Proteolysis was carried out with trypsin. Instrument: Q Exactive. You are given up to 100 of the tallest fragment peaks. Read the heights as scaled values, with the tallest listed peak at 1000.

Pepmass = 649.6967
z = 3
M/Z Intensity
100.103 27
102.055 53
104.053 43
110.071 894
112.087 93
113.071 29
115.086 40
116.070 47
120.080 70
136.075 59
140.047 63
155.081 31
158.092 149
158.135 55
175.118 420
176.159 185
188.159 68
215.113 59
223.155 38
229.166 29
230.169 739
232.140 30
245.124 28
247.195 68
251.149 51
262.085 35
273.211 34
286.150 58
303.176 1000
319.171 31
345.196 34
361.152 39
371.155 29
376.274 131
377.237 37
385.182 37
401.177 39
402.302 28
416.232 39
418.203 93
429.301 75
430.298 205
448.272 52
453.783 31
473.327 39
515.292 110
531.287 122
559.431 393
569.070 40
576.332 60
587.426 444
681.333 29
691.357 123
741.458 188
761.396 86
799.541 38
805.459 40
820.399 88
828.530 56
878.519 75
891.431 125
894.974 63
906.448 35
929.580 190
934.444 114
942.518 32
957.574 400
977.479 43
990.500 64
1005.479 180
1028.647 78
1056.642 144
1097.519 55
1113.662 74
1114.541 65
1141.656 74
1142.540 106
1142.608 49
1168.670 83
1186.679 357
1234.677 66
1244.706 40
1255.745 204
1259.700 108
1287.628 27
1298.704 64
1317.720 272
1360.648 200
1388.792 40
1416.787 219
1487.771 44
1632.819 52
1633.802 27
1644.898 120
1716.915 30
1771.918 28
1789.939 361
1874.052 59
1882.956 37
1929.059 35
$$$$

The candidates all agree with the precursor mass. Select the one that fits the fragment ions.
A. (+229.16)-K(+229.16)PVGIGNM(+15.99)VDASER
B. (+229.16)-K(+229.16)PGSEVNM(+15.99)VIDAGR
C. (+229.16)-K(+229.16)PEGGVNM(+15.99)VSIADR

The answer is B. The number of matched b and y ions is 3 for A, 15 for B and 3 for C.

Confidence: 0.99
Assignments: y1 = 175.118, y2 = 232.140, y3 = 303.176, y4 = 418.203, y5 = 531.287, y8 = 891.431, y9 = 990.500, y13 = 1360.648, b1 = 587.426, b4 = 828.530, b5 = 957.574, b6 = 1056.642, b8 = 1317.720, b9 = 1416.787, b11 = 1644.898, y1-NH3 = 158.092, y2-NH3 = 215.113, y3-NH3 = 286.150, y4-NH3 = 401.177, a1 = 559.431, a5 = 929.580, a6 = 1028.647, a9 = 1388.792, int VNM(+15.99) = 361.152, int PGSE = 371.155, imm. E = 102.055, imm. M = 104.053, imm. R-NH3 = 112.087, cleaved tag = 230.169